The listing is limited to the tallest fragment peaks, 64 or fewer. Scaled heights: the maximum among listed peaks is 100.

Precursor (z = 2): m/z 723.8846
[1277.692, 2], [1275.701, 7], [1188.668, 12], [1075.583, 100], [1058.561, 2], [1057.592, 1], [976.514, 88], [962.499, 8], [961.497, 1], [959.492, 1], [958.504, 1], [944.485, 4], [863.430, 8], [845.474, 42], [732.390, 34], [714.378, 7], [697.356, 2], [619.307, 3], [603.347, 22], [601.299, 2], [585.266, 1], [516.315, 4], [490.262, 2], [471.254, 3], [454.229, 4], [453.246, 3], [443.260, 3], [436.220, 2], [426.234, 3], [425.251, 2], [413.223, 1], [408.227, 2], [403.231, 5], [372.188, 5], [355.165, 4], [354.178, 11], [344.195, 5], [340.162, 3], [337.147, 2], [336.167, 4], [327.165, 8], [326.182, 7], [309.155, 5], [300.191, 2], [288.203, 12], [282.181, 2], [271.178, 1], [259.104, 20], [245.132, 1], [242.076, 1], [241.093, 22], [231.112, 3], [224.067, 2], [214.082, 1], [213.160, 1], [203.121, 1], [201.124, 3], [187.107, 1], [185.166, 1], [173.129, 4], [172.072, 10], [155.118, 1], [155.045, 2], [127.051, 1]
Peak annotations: y2 (288.203) | y3 (403.231) | y4 (516.315) | y5 (603.347) | y6 (732.390) | y7 (845.474) | y8 (976.514) | y9 (1075.583) | y10 (1188.668) | y11 (1275.701) | b2 (172.072) | b3 (259.104) | b4 (372.188) | b5 (471.254) | y2-NH3 (271.178) | y6-H2O (714.378) | y8-H2O (958.504) | y8-NH3 (959.492) | y9-NH3 (1058.561) | b2-NH3 (155.045) | b3-H2O (241.093) | b3-NH3 (242.076) | b4-H2O (354.178) | b4-NH3 (355.165) | b5-H2O (453.246) | b5-NH3 (454.229) | b6-NH3 (585.266) | a3 (231.112) | a4 (344.195) | a5 (443.260) | internal SI-CO (173.129) | internal IV-CO (185.166) | internal SI (201.124) | internal IV (213.160) | internal ML (245.132) | internal SIV-H2O (282.181) | internal SIV (300.191)
Match: GNSIVMLESLDRI
Confidence: 99%
Other contenders: n/a
Calculated monoisotopic mass: 1445.7548 Da | Mass error: -0.1 ppm | Intensity explained: 85% | Bond coverage: 10 of 12 | Source protein: Small nuclear ribonucleoprotein G (LOC118280594, A0A2H1X0T2) | Residues: 64-76 | Species: Spodoptera frugiperda | Precursor neutral mass: 1445.755 Da | Residues whose order the peaks leave open: G1-N2, R12-I13

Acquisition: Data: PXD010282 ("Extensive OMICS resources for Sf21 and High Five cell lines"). Organisms in this study: Spodoptera frugiperda and Trichoplusia ni. Sample details: strain: High Five; material: cells; extract: tryptic peptides, high pH reversed-phase prefractionated; method: MaxQuant Andromeda peak list, HCD FTMS. Digestion: trypsin. Charge deconvolution was applied to those fragments whose charge was readable.